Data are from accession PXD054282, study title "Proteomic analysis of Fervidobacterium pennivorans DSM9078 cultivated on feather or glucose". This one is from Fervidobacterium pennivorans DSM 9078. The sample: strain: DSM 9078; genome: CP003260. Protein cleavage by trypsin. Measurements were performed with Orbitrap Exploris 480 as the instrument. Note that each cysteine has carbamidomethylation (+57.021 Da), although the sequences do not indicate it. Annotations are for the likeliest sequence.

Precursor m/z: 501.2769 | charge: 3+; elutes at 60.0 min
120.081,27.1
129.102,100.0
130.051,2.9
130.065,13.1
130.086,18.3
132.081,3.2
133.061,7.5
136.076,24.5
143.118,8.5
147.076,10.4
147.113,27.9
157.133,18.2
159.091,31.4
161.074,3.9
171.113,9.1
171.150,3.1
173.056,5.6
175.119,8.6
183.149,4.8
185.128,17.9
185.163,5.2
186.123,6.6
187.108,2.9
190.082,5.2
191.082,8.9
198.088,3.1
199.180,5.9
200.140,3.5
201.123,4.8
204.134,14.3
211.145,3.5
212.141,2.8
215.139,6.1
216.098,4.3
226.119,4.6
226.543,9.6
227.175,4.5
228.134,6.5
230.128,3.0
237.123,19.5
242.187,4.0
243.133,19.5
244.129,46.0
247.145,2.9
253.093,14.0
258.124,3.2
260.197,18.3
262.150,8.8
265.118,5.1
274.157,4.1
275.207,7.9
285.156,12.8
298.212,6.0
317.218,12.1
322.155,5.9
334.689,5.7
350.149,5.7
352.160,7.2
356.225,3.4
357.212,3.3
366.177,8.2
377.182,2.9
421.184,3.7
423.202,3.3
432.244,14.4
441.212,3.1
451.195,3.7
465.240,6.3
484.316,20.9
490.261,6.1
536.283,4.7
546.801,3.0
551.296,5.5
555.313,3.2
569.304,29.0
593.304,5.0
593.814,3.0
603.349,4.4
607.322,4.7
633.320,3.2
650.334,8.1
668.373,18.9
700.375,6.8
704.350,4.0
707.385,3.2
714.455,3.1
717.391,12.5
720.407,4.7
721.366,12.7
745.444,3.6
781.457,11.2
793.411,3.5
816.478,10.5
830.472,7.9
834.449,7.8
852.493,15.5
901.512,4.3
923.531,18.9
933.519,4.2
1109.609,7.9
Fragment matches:
y1 +K	147.11
y2 +G	204.13
y3 +I	317.22
y4 +D	432.24
y5 +H	569.30
y5^2+	285.16
y6 +V	668.37
y6^2+	334.69
y7 +L	781.46
y8 +A	852.49
y9 +A	923.53
y10 +W	1109.61
y10^2+	555.31
b5	650.33
b6 +A	721.37
b7 +L	834.45
b8 +V	933.52
b10^2+ +HD	593.30
y1-H2O	129.10
y1-NH3	130.09
y2-H2O	186.12
y2-NH3	187.11
y5-H2O	551.30
b2-H2O	212.14
internal VHD	352.16
internal HDI	366.18
internal YWA	421.18
internal HDIG	423.20
internal TYW	451.20
imm. Y	136.08
imm. W	159.09
Ranking:
1. KTYWAALVHDIGK, near certain
Modifications: none
Formula: C71H108N18O18
Calculated mass: 1500.8089 Da
Error: -0.0 ppm
Bond coverage: 10 of 12
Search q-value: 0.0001
Measured neutral mass: 1500.809 Da
Looks chimeric with: VAINLLDSR, 2+, precursor 500.79. Ions: b2 171.11, y1 175.12, y2 262.15, y4 490.26, y5 603.35, y6 717.39, y7 830.47, y8 901.51